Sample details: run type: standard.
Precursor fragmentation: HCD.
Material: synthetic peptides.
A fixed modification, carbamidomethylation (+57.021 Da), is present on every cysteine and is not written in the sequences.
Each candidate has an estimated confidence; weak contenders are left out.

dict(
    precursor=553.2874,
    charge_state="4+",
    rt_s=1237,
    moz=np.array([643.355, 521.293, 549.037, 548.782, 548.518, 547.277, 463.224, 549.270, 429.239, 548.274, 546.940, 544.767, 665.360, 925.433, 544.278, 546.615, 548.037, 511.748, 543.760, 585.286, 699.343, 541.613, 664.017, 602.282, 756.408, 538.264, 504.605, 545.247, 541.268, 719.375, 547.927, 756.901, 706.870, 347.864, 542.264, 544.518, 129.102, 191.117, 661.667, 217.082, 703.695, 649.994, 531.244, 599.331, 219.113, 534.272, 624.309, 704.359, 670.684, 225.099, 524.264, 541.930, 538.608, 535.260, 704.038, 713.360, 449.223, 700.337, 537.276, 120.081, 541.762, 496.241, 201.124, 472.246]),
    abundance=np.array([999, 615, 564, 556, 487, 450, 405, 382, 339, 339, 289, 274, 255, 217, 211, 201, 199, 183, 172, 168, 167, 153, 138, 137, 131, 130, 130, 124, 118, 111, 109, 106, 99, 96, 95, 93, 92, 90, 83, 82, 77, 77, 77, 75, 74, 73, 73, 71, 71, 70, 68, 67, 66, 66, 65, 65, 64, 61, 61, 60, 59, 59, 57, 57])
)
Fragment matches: y11²⁺ = 643.355 | y9²⁺ = 521.293 | prec-NH3⁴⁺ = 549.037 | prec-H2O⁴⁺ = 548.782 | b8²⁺ = 463.224 | y11³⁺ = 429.239 | y17³⁺ = 665.360 | b8 = 925.433 | b9²⁺ = 511.748 | b10²⁺ = 585.286 | b6 = 699.343 | y13²⁺ = 756.408 | y13³⁺ = 504.605 | y9³⁺ = 347.864 | b2 = 217.082 | y18³⁺ = 703.695 | imm F = 120.081 | y12³⁺ = 472.246
Suggested sequence: TDQRPTPEPFPATSKERPR
Confidence in the match: very likely
PTMs: none; Error: -1.6 ppm; Intensity explained: 46%; Cleavages seen: 7 of 18; Observed mass: 2209.120 Da; Order not fixed by the main ion series: Q3-T6, P11-R19